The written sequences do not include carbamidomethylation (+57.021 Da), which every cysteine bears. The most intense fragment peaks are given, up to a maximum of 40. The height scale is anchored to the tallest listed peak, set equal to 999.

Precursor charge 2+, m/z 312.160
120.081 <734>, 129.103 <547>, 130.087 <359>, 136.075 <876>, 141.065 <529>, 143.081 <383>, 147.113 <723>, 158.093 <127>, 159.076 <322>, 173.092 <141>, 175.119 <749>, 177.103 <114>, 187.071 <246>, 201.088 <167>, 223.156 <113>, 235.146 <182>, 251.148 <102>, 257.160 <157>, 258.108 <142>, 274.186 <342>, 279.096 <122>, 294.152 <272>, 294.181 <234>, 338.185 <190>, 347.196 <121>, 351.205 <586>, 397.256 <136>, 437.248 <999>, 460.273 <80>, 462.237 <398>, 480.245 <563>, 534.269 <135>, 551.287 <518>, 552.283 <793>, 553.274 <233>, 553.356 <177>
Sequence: ASGGFGK
Match confidence: 90%
Theoretical neutral mass: 622.3075 Da | Intensity explained: 37% | Backbone bonds with an ion: 4 of 6 | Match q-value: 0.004 | Protein's organism: Rattus norvegicus | Precursor neutral mass: 622.305 Da
Labelled peaks: 120.081 F immonium, 129.103 y1-H2O, 130.087 y1-NH3, 141.065 b2-H2O, 147.113 y1, 159.076 b2, 351.205 y3, 534.269 y6-H2O, 552.283 y6

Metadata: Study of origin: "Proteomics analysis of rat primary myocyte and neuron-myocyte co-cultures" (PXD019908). Species sampled: Rattus norvegicus. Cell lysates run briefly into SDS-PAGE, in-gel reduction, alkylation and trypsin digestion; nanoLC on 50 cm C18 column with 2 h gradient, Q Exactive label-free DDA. Sample details: material: neonatal cardiomyocyte and sympathetic neuron co-culture cells; treatment: co-culture with sympathetic stellate neurons. Proteins were subjected to digestion with trypsin. The experiment used Q Exactive as its mass spectrometer.